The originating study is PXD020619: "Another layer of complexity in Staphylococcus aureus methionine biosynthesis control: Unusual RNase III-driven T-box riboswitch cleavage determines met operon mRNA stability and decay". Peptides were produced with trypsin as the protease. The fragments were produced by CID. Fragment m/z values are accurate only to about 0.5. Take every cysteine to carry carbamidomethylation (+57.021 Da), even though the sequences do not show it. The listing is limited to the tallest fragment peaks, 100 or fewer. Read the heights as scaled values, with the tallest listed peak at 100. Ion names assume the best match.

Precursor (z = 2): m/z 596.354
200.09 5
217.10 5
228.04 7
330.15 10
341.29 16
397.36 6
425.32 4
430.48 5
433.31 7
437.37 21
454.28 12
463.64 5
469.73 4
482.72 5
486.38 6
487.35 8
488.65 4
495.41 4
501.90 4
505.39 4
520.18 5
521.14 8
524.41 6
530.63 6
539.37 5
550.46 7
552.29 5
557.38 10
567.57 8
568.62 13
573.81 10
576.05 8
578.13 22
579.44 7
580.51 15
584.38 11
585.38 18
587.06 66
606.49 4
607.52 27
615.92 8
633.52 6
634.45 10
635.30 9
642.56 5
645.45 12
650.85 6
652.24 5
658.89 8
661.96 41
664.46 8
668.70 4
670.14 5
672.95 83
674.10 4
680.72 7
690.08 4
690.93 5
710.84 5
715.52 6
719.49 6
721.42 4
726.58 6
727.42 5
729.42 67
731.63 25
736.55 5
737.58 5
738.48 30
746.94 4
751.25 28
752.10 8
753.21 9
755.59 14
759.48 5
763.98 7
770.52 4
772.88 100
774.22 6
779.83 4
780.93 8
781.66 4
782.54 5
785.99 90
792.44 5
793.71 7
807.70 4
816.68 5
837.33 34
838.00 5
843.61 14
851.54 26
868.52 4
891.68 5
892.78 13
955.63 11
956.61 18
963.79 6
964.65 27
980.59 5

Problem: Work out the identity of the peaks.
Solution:
y6 550.46
y7 607.52
y8 738.48
y9 851.54
y10 964.65
b3 341.29
b4 454.28
b5 585.38
b6 642.56
b7 755.59
b10 980.59
y8-NH3 721.42
a5 557.38
y5 or b4-NH3 437.37
prec-H2O^2 587.06

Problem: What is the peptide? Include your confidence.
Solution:
1. NIILMGLPGAGK(+8) 99%

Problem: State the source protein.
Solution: Adenylate kinase (adk, P65201), residues 2 to 13.